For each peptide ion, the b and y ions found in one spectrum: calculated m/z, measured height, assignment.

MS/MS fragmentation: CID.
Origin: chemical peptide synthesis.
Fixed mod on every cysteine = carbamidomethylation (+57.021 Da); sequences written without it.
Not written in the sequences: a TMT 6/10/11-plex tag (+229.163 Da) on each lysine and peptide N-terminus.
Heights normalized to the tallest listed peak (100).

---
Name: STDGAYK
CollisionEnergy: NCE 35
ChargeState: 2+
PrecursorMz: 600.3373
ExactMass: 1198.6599
mass: [317.202, 376.276, 418.250, 533.277, 539.339, 590.298, 610.376, 661.335, 667.398, 782.425, 824.399, 883.472]
RelativeIntensity: [6, 19, 4, 100, 14, 3, 3, 10, 99, 9, 10, 12]
assignment: ["b1", "y1", "b2", "b3", "y2", "b4", "y3", "b5", "y4", "y5", "b6", "y6"]

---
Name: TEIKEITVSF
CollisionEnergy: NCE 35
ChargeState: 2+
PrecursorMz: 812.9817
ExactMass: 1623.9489
mass: [331.218, 460.260, 530.326, 573.345, 586.868, 637.392, 686.926, 730.442, 930.602, 1052.619, 1059.645, 1165.703, 1172.729, 1273.777, 1294.746]
RelativeIntensity: [3, 11, 39, 12, 53, 78, 100, 60, 2, 7, 4, 9, 7, 2, 4]
assignment: ["b1", "b2", "b5++", "b3", "b6++", "b7++", "b8++", "b9++", "b4", "y7", "b5", "y8", "b6", "b7", "y9"]

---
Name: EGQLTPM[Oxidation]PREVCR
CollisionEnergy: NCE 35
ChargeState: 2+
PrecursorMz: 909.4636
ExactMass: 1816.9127
mass: [335.150, 359.213, 416.234, 434.218, 544.293, 563.261, 628.337, 657.377, 692.858, 701.850, 719.362, 730.361, 742.392, 758.425, 816.414, 822.408, 855.477, 963.450, 1002.513, 1060.503, 1161.550, 1255.667, 1274.634, 1384.709, 1459.714, 1643.808]
RelativeIntensity: [1, 11, 4, 20, 15, 7, 2, 19, 1, 1, 2, 99, 2, 33, 14, 22, 100, 1, 6, 6, 4, 2, 1, 7, 4, 4]
assignment: ["y2", "b1", "b2", "y3", "b3", "y4", "b9++", "b4", "b10++", "y11++", "y5", "y12++", "b11++", "b5", "y6", "b12++", "b6", "y7", "b7", "y8", "y9", "b9", "y10", "b10", "y12", "b12"]